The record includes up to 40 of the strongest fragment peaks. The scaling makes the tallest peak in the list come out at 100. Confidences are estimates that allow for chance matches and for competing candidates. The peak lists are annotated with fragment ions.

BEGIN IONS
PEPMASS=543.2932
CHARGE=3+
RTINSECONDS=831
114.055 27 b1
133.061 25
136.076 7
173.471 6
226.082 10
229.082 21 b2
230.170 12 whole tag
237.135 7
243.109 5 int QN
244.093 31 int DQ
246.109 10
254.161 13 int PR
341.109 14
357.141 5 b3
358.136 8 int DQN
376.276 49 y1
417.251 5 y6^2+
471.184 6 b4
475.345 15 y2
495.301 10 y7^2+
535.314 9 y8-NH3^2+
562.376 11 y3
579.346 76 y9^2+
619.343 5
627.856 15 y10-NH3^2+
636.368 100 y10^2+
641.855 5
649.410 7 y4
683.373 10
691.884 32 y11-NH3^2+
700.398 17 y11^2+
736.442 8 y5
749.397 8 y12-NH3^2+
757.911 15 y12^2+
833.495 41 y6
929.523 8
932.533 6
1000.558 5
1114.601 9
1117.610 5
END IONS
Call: (+42.01)-ADQNAPRPSSSVK(+229.16) [99%]
Modified residues: acetylation on the N-terminus and a TMT 6/10/11-plex tag on K13
Molecular formula: C65[13C]4H115N20[15N]O24
Matched intensity: 81%
Cleavages seen: 11 of 12
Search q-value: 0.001
Protein's organism: Chaetomium thermophilum
Measured neutral mass: 1626.858 Da
Stretches of unproven order: A5-P6

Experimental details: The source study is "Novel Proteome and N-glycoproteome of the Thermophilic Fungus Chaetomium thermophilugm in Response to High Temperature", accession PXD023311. The material is from Thermochaetoides thermophila. Conditions of this sample: strain: CGMCC 3.17990; material: mycelium; medium: CCM medium; time: 3 days growth; temperature: 30, 50 and 55 °C mixed in one TMT set; fraction: 4. Proteins were cut into peptides with trypsin. The spectra come from Q Exactive Plus, and fragmentation was by HCD.